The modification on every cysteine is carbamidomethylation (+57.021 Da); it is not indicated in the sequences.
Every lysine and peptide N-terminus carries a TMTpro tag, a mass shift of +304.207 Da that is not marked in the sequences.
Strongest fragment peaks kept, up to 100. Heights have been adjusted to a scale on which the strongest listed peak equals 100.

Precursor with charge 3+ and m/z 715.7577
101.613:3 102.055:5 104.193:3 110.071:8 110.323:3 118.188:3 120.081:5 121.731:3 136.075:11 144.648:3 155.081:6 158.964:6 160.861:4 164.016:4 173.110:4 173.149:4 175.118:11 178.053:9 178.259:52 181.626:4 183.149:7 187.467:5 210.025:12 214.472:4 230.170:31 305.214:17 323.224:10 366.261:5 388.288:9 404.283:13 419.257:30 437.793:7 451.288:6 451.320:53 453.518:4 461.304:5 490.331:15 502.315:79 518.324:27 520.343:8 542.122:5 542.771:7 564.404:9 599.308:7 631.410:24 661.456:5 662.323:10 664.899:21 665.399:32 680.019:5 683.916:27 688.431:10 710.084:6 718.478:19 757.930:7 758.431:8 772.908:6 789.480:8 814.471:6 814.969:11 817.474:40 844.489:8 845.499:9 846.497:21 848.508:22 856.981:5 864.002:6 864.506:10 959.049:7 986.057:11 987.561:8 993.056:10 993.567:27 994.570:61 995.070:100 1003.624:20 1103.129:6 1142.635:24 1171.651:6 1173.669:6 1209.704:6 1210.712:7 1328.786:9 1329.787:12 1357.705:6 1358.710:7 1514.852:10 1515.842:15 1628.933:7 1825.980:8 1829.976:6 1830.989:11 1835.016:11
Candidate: NVIGEPIDERGPIK, 0.99
Molecular formula: C83[13C]14H163N21[15N]4O28
Calculated monoisotopic mass: 2144.2450 Da
Error: +2.9 ppm
Share of listed intensity explained: 43%
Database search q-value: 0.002
From protein: ATP synthase F(1) complex catalytic subunit beta, mitochondrial (Atp5f1b, P56480)
Location: 146-159
Protein's organism: Mus musculus
Neutral mass: 2144.251 Da
Order taken from the database: P6-D8
Assignments: y1 at 451.320 | y2 at 564.404 | y3 at 661.456 | y4 at 718.478 | y5(2+) at 437.793 | y6 at 1003.624 | y6(2+) at 502.315 | y9 at 1328.786 | y9(2+) at 664.899 | y11 at 1514.852 | y11(2+) at 757.930 | y12(2+) at 814.471 | y13(2+) at 864.002 | b1 at 419.257 | b2 at 518.324 | b3 at 631.410 | b4 at 688.431 | b5 at 817.474 | b8 at 1142.635 | a2 at 490.331 | a5 at 789.480 | prec-NH3(3+) at 710.084 | immonium E at 102.055 | intact tag at 305.214 | y9(2+) 13C at 665.399 | y11(2+) 13C at 758.431 | y12(2+) 13C at 814.969 | y13(2+) 13C at 864.506 | y9 13C at 1329.787 | y11 13C at 1515.842

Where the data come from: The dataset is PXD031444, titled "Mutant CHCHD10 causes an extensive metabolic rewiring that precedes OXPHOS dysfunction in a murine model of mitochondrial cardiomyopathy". The analysed material came from Mus musculus. Sample conditions: material: heart. Cleaved with trypsin. Fragment spectra were generated by HCD and measured on Orbitrap Fusion Lumos.